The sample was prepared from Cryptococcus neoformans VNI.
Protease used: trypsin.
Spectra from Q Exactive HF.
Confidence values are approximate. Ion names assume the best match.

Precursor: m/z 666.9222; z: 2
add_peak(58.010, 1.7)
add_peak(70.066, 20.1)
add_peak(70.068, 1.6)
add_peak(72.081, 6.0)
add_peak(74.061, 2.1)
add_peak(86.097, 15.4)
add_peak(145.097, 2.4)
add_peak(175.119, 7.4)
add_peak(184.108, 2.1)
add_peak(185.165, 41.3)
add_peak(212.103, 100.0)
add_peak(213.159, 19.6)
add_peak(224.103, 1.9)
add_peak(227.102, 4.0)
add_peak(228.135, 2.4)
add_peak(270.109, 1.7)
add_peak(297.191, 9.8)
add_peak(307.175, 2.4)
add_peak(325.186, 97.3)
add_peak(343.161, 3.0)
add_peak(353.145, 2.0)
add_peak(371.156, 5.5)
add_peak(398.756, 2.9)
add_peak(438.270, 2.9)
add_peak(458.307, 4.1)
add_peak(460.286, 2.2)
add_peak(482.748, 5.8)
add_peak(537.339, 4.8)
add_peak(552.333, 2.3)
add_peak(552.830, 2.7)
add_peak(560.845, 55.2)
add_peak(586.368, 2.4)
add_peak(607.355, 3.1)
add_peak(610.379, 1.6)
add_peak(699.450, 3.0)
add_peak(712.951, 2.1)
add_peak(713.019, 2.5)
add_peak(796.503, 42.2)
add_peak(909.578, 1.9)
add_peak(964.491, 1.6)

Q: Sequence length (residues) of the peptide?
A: Residues: 12.

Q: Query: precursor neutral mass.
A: 1331.830 Da, obtained as 2 × (m/z − 1.00728).

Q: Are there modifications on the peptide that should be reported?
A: Modifications to report: none.

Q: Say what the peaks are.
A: 212.103 = int(PN), 325.186 = int(PNI), 560.845 = y10²⁺, 796.503 = y7, 185.165 = a2, 70.066 = immonium P, 213.159 = b2, 86.097 = immonium L/I, 175.119 = y1, 72.081 = immonium V, 537.339 = b5, 458.307 = y4, 699.450 = y6, 398.756 = y7²⁺, 438.270 = int(NIPL), 552.830 = y10-NH3²⁺ 13C, 586.368 = y5, 228.135 = int(NI), 552.333 = y10-NH3²⁺, 184.108 = int(PN-CO), 909.578 = y8, 610.379 = y11²⁺

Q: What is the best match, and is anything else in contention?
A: LVPNIPLQALVR, almost certain, 99%

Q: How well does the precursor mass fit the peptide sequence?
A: The mass error is +0.7 ppm, as the calculated m/z is 666.9217.

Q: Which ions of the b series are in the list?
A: b2 and b5.

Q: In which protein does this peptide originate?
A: Pyruvate carboxylase (CNAG_05907, J9VP17), residues 659 to 670.